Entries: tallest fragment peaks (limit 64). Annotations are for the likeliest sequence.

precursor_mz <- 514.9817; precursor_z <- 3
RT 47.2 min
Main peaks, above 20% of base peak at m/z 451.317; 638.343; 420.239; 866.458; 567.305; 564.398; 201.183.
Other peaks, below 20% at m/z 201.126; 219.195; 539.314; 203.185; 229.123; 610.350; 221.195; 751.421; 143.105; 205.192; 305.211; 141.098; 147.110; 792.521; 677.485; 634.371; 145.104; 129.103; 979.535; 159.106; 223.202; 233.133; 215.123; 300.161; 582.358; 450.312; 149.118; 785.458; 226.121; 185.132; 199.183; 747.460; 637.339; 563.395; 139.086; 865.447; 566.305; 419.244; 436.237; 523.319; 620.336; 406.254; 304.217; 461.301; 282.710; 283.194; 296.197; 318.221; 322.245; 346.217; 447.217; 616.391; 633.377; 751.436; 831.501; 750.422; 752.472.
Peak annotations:
451.317,y1 +K(+304.21)
564.398,y2 +I
282.710,y2++
677.485,y3 +I
792.521,y4 +D
420.239,b1 +(+304.21)-D
567.305,b2 +F
638.343,b3 +A
751.436,b4 +I
866.458,b5 +D
979.535,b6 +I
620.336,b3-H2O
539.314,a2
610.350,a3
305.211,tag ion
Likeliest peptide: (+304.21)-DFAIDIIK(+304.21)
Certainty: firm, 99%
Molecular formula: C58[13C]14H119N15[15N]2O19
Calculated monoisotopic mass: 1541.9279 Da
Precursor mass error: -3.0 ppm
Cleavages seen: 7 of 7
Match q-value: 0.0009
Taxon: Homo sapiens

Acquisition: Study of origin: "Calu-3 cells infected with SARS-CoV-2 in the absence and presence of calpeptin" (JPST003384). Sample source (organism): Homo sapiens. Digestion was done with trypsin. Instrument: TripleTOF 5600.